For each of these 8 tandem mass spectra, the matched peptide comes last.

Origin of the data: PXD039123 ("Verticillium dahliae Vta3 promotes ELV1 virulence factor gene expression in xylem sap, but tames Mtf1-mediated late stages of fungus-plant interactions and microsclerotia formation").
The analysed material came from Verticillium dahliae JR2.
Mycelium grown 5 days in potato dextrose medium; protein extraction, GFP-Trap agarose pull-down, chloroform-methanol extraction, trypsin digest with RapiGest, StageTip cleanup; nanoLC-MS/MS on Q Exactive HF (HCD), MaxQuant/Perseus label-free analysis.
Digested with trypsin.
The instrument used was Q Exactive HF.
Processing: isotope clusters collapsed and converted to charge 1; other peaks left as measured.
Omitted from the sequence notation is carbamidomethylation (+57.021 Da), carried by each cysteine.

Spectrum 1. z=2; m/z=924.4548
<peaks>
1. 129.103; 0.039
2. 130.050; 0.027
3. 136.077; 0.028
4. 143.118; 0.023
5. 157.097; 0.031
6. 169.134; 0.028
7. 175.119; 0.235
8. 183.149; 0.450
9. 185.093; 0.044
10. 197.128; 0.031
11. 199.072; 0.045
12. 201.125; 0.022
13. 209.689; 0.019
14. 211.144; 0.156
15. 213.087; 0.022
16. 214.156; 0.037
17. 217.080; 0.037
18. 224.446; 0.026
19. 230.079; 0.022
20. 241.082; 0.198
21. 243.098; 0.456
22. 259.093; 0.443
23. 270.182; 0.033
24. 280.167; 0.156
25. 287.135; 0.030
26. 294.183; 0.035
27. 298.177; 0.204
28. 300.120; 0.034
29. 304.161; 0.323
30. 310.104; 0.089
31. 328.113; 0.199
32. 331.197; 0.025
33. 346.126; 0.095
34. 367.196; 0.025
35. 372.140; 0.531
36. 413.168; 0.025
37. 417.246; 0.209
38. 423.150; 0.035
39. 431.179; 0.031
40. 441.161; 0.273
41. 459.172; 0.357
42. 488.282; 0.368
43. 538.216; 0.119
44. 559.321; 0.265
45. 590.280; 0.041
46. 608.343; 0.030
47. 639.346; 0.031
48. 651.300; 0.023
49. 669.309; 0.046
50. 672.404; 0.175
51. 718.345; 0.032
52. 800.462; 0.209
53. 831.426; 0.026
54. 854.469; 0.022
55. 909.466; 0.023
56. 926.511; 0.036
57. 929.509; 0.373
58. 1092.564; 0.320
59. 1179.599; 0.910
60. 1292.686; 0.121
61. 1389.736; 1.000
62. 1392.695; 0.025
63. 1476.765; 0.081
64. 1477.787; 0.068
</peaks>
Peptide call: [Acetyl]-AEESPISYEQLAAIER
ID confidence: very high, 99%
Explained intensity: 91%; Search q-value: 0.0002; Source protein: Nap family protein (BJF96_g1478, A0A2J8F2Q3); Organism: Verticillium dahliae; Precursor neutral mass: 1846.895 Da
Fragment assignments: 175.119 y1 +R | 304.161 y2 +E | 417.246 y3 +I | 488.282 y4 +A | 559.321 y5 +A | 672.404 y6 +L | 800.462 y7 +Q | 929.509 y8 +E | 1092.564 y9 +Y | 1179.599 y10 +S | 1292.686 y11 +I | 1389.736 y12 +P | 1476.765 y13 +S | 243.098 b2 +[Acetyl]-AE | 372.140 b3 +E | 459.172 b4 +S | 669.309 b6 +PI | 287.135 y2-NH3 | 441.161 b4-H2O | 538.216 b5-H2O | 651.300 b6-H2O | 431.179 a4 | 157.097 internal-SP-CO | 183.149 internal-PI-CO | 185.093 internal-SP | 199.072 internal-ES-H2O | 201.125 internal-IS | 211.144 internal-PI | 217.080 internal-ES | 241.082 internal-EE-H2O | 259.093 internal-EE | 280.167 internal-SPI-H2O | 298.177 internal-SPI | 328.113 internal-EES-H2O | 346.126 internal-EES | 590.280 internal-PISYE | 718.345 internal-PISYEQ | 136.077 Y immonium

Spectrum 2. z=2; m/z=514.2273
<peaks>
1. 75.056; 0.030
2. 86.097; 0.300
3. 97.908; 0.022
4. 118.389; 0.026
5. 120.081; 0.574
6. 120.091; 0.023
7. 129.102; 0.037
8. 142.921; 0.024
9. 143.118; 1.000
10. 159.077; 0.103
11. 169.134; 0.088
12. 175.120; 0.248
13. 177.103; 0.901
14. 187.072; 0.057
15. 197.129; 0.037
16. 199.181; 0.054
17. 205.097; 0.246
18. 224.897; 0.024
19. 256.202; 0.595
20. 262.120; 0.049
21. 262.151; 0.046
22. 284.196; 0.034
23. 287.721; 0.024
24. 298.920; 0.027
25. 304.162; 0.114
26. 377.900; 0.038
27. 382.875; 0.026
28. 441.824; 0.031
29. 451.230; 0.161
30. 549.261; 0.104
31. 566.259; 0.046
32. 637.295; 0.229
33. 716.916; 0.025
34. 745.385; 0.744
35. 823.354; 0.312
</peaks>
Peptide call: GFGEADFER
ID confidence: very high, 99%
Explained intensity: 48%; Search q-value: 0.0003; Source protein: Serine hydroxymethyltransferase (BJF96_g4155, A0A2J8F664); Organism: Verticillium dahliae; Precursor neutral mass: 1026.440 Da
Fragment assignments: 175.120 y1 +R | 304.162 y2 +E | 451.230 y3 +F | 566.259 y4 +D | 637.295 y5 +A | 823.354 y7 +GE | 205.097 b2 +GF | 262.120 b3 +G | 177.103 a2 | 159.077 internal-GE-CO | 187.072 internal-GE | 120.081 F immonium

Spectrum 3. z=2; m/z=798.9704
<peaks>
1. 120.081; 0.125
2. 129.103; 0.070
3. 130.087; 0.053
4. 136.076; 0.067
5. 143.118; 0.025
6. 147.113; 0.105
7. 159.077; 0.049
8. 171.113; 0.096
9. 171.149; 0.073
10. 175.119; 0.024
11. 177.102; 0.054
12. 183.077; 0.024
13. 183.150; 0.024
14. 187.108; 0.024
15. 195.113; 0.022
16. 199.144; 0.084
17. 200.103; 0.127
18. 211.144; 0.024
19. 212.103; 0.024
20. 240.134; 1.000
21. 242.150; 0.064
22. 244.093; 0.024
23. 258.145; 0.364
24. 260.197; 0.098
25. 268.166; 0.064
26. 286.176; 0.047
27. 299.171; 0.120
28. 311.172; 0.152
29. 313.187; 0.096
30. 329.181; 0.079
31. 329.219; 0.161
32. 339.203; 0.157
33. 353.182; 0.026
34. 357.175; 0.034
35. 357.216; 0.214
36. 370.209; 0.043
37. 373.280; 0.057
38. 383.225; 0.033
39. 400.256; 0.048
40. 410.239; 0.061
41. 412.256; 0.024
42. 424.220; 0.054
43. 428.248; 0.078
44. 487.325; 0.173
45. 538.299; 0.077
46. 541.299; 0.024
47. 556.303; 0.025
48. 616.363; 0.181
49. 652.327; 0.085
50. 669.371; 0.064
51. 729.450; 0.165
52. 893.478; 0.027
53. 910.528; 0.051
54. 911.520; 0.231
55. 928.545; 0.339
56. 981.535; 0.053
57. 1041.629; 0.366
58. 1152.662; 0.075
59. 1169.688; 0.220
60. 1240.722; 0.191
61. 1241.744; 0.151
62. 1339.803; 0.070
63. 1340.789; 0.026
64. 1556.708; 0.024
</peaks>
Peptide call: ASVVAQIQALENLLK
ID confidence: very high, 99%
Explained intensity: 83%; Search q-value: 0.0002; Source protein: Peptidase M20 dimerisation domain-containing protein (BJF96_g6454, A0A2J8EVH5); Organism: Verticillium dahliae; Precursor neutral mass: 1595.926 Da
Fragment assignments: 147.113 y1 +K | 260.197 y2 +L | 373.280 y3 +L | 487.325 y4 +N | 616.363 y5 +E | 729.450 y6 +L | 928.545 y8 +QA | 1041.629 y9 +I | 1169.688 y10 +Q | 1240.722 y11 +A | 1339.803 y12 +V | 159.077 b2 +AS | 258.145 b3 +V | 357.216 b4 +V | 428.248 b5 +A | 556.303 b6 +Q | 129.103 y1-H2O | 130.087 y1-NH3 | 910.528 y8-H2O | 911.520 y8-NH3 | 1152.662 y10-NH3 | 240.134 b3-H2O | 339.203 b4-H2O | 410.239 b5-H2O | 538.299 b6-H2O | 329.219 a4 | 400.256 a5 | 143.118 internal-VA-CO | 171.113 internal-VA | 171.149 internal-VV-CO | 187.108 internal-SV | 199.144 internal-VV | 200.103 internal-AQ | 242.150 internal-QI | 244.093 internal-EN | 268.166 internal-SVV-H2O | 286.176 internal-SVV | 299.171 internal-VAQ | 313.187 internal-AQI | 357.175 internal-LEN | 370.209 internal-QIQ | 412.256 internal-VAQI

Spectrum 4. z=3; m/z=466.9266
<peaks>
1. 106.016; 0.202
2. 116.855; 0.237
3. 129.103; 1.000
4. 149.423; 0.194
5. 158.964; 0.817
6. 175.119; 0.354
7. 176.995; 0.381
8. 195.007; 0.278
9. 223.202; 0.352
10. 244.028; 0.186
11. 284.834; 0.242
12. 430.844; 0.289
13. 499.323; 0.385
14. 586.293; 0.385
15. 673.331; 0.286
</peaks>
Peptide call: KVTAVVQSPQGER
ID confidence: high, 90%
Explained intensity: 25%; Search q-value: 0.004; Source protein: Plasma membrane ATPase (BJF96_g5017, A0A2J8C3N6); Organism: Verticillium dahliae; Precursor neutral mass: 1397.758 Da
Fragment assignments: 175.119 y1 +R | 586.293 y5 | 673.331 y6 +S | 499.323 b5

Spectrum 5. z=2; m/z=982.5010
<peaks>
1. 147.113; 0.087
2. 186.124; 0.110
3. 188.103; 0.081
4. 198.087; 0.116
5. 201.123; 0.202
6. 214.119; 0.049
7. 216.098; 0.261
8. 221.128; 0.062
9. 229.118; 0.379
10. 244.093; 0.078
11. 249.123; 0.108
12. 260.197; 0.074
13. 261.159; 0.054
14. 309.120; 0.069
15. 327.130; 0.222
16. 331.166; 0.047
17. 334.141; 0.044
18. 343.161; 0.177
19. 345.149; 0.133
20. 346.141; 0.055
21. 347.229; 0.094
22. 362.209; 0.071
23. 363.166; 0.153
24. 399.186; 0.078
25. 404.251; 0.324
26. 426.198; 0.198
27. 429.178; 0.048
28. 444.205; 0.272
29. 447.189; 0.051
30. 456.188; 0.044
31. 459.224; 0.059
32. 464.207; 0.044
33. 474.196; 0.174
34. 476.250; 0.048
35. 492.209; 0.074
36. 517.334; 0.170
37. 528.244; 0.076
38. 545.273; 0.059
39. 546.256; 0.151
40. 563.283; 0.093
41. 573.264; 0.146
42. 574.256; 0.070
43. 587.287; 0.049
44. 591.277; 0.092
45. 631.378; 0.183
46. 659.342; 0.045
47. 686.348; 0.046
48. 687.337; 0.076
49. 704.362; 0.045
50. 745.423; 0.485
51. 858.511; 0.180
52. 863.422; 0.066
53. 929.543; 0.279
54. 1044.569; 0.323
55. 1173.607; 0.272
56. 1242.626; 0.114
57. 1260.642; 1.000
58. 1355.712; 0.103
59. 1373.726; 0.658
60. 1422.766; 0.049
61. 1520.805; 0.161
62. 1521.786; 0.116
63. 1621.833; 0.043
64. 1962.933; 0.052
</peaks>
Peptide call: VENTFLSEDAINNLGSLK
ID confidence: very high, 99%
Explained intensity: 80%; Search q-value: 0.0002; Source protein: G protein signaling regulator (RGS1, V5NCP4); Organism: Verticillium dahliae; Precursor neutral mass: 1962.987 Da
Fragment assignments: 147.113 y1 +K | 260.197 y2 +L | 347.229 y3 +S | 404.251 y4 +G | 517.334 y5 +L | 631.378 y6 +N | 745.423 y7 +N | 858.511 y8 +I | 929.543 y9 +A | 1044.569 y10 +D | 1173.607 y11 +E | 1260.642 y12 +S | 1373.726 y13 +L | 1520.805 y14 +F | 1621.833 y15 +T | 229.118 b2 +VE | 343.161 b3 +N | 444.205 b4 +T | 591.277 b5 +F | 704.362 b6 +L | 1242.626 y12-H2O | 1355.712 y13-H2O | 426.198 b4-H2O | 573.264 b5-H2O | 574.256 b5-NH3 | 686.348 b6-H2O | 687.337 b6-NH3 | 201.123 a2 | 563.283 a5 | 188.103 internal-NT-CO | 198.087 internal-NT-H2O | 216.098 internal-NT | 221.128 internal-TF-CO | 244.093 internal-EN | 249.123 internal-TF | 261.159 internal-FL | 362.209 internal-TFL | 363.166 internal-NTF | 476.250 internal-NTFL | 492.209 internal-ENTF

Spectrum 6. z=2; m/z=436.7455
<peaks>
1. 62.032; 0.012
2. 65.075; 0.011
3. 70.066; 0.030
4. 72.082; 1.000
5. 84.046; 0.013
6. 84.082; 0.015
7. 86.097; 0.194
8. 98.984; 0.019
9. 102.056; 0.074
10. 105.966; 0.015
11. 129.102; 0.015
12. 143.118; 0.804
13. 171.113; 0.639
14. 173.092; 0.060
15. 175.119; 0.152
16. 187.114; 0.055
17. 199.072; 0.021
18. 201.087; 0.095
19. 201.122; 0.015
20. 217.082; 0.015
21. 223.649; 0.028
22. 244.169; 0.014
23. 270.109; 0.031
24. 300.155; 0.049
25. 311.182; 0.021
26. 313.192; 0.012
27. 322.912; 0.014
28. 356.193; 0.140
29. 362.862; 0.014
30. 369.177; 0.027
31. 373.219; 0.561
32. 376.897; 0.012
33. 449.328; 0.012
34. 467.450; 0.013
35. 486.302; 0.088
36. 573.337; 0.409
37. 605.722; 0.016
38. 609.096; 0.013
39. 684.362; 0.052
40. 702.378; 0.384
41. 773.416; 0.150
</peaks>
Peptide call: VAESIPTR
ID confidence: very high, 99%
Explained intensity: 94%; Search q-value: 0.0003; Source protein: RFX-type winged-helix domain-containing protein (BJF96_g1402, A0A2J8E2X3); Organism: Verticillium dahliae; Precursor neutral mass: 871.476 Da
Fragment assignments: 175.119 y1 +R | 373.219 y3 +PT | 486.302 y4 +I | 573.337 y5 +S | 702.378 y6 +E | 773.416 y7 +A | 171.113 b2 +VA | 300.155 b3 +E | 356.193 y3-NH3 | 684.362 y6-H2O | 369.177 b4-H2O | 143.118 a2 | 173.092 internal-AE-CO | 199.072 internal-ES-H2O | 201.087 internal-AE | 201.122 internal-SI | 217.082 internal-ES | 70.066 P immonium | 72.082 V immonium | 84.046 E-H2O immonium | 86.097 L/I immonium | 102.056 E immonium

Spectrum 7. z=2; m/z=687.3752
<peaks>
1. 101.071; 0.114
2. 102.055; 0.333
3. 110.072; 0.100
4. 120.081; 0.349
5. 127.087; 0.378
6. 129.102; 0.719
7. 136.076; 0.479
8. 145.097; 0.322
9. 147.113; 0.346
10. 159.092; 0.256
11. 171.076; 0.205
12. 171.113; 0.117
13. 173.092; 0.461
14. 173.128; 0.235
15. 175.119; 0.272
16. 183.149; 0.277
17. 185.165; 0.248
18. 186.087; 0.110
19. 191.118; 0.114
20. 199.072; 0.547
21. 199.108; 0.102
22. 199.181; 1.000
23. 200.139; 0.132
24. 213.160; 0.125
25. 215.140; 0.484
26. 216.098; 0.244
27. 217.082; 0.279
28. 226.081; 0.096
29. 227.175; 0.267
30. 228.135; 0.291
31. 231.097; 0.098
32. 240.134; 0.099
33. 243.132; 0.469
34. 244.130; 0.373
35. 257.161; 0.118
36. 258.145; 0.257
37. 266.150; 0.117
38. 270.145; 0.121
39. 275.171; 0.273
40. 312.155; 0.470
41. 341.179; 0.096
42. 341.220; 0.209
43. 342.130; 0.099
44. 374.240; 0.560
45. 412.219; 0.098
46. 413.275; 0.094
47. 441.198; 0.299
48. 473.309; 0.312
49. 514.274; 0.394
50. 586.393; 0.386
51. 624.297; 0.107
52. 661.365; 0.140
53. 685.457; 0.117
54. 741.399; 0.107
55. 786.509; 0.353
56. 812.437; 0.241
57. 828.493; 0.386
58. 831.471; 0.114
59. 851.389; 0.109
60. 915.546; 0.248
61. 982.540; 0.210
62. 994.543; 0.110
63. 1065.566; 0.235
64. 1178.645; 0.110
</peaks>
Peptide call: ESLEETVLVVQK
ID confidence: high, 90%
Explained intensity: 35%; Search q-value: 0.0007; Precursor neutral mass: 1372.736 Da
Fragment assignments: 147.113 y1 +K | 275.171 y2 +Q | 374.240 y3 +V | 473.309 y4 +V | 586.393 y5 +L | 685.457 y6 +V | 786.509 y7 +T | 915.546 y8 +E | 217.082 b2 +ES | 129.102 y1-H2O | 257.161 y2-H2O | 258.145 y2-NH3 | 199.072 b2-H2O | 312.155 b3-H2O | 441.198 b4-H2O | 102.055 a1 | 413.275 internal-TVLV | 101.071 Q immonium

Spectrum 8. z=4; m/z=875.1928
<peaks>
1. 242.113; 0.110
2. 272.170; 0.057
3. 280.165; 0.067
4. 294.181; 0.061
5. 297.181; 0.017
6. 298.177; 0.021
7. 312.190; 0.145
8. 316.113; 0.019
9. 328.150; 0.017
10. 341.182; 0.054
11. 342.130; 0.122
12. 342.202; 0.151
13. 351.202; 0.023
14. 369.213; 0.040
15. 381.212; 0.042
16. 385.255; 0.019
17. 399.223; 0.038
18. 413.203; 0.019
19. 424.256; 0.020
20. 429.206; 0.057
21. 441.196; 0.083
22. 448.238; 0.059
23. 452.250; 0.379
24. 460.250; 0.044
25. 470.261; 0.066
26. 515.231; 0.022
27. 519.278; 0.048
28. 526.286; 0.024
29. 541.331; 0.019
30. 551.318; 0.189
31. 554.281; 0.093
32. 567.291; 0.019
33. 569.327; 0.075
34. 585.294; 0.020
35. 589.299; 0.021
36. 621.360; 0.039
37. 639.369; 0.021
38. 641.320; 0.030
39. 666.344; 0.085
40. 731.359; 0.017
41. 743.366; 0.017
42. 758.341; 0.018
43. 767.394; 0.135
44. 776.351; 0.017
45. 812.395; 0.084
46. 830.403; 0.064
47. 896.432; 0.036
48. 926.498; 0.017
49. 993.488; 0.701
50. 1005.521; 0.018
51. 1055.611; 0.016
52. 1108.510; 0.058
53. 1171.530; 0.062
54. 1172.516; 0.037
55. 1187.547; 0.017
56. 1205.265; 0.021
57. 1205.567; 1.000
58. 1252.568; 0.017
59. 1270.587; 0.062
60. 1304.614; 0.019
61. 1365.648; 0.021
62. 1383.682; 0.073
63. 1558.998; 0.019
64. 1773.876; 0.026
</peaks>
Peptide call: DIIPTVTWGTSPEDVIPITGTVPDPETFATEAK
ID confidence: high, 90%
Explained intensity: 66%; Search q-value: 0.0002; Precursor neutral mass: 3496.742 Da
Fragment assignments: 448.238 y4 | 519.278 y5 +A | 666.344 y6 +F | 767.394 y7 +T | 896.432 y8 +E | 993.488 y9 +P | 1108.510 y10 +D | 1205.567 y11 +P | 1773.876 y17 | 342.202 b3 +DII | 639.369 b6 +PTV | 926.498 b8 +TW | 1187.547 y11-H2O | 830.403 y16-NH3 2+ | 621.360 b6-H2O | 280.165 internal-PTV-H2O | 294.181 internal-IPT-H2O | 298.177 internal-PTV | 312.190 internal-IPT | 328.150 internal-PET | 342.130 internal-PED | 369.213 internal-PITG | 399.223 internal-PTVT | 413.203 internal-TVPD | 441.196 internal-PEDV | 470.261 internal-PITGT | 554.281 internal-PEDVI | 569.327 internal-PITGTV